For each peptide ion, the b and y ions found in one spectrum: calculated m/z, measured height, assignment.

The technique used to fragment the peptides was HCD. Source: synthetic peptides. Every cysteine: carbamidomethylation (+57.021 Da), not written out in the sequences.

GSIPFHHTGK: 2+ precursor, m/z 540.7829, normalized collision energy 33
145.061 15 b2
147.113 33 y1
204.134 4 y2
258.145 5 b3
355.198 5 b4
412.214 24 y7++
468.756 7 y8++
726.368 5 y6
823.421 100 y7
936.505 10 y8

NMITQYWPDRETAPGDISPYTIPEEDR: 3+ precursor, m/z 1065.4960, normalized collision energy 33
175.119 74 y1
246.091 65 b2
290.146 20 y2
359.175 35 b3
645.284 70 y5
1119.532 100 y9
1129.532 54 y20++
1206.564 48 y10
1222.572 40 y21++
1319.648 34 y11
1368.133 21 y23++
1418.657 21 y24++
1606.732 31 b13

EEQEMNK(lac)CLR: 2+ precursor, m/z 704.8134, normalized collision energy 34
175.119 100 y1
259.092 8 b2
288.203 24 y2
387.151 6 b3

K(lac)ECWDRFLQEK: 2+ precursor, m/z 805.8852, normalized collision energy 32
147.113 63 y1
276.155 100 y2
404.214 18 y3
517.298 64 y4
547.740 3 b7++
641.306 12 y9++
664.366 1 y5
705.827 12 y10++
1281.604 11 y9

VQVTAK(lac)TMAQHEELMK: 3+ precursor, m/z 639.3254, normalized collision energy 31
147.113 26 y1
228.134 100 b2
278.153 16 y2
327.203 10 b3
350.205 1 b6++
391.237 9 y3
393.694 2 y6++
400.729 1 b7++
428.250 5 b4
493.242 3 y8++
499.287 1 b5
501.768 1 b9++
520.280 7 y4
558.762 3 y9++
609.286 10 y10++
649.323 7 y5
709.344 23 y11++
744.863 22 y12++
763.369 1 b13++
786.381 15 y6
795.387 27 y13++
800.451 1 b7
844.921 27 y14++
908.950 1 y15++
914.440 8 y7
985.477 14 y8
1002.529 1 b9
1116.518 17 y9
1130.587 1 b10
1217.565 26 y10
1417.681 4 y11
1488.719 3 y12
1589.766 1 y13
1638.816 1 b14

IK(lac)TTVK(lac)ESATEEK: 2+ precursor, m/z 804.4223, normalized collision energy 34
147.113 13 y1
276.155 9 y2
314.207 54 b2
405.198 5 y3
415.255 18 b3
497.240 3 y8++
506.246 21 y4
516.303 4 b4
577.283 16 y5
615.371 3 b5
664.315 31 y6
747.880 3 y12++
793.357 30 y7
993.474 58 y8
1092.542 23 y9
1193.590 41 y10
1294.637 100 y11
1494.753 6 y12

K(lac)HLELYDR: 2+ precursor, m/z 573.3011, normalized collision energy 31
175.119 100 y1
290.146 11 y2
338.182 66 b2
451.266 13 b3
453.209 10 y3
473.243 65 y7++
486.245 2 b7++
566.293 23 y4
580.309 8 b4
693.393 11 b5
695.336 37 y5
808.420 77 y6
856.456 2 b6
945.479 17 y7
971.483 13 b7

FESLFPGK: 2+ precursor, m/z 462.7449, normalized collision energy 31
147.113 9 y1
204.134 12 y2
224.631 1 y4++
277.118 23 b2
281.173 1 y5++
301.187 100 y3
364.150 5 b3
389.211 1 y7++
448.255 24 y4
477.234 1 b4
561.340 5 y5
624.303 1 b5
648.372 39 y6
777.414 13 y7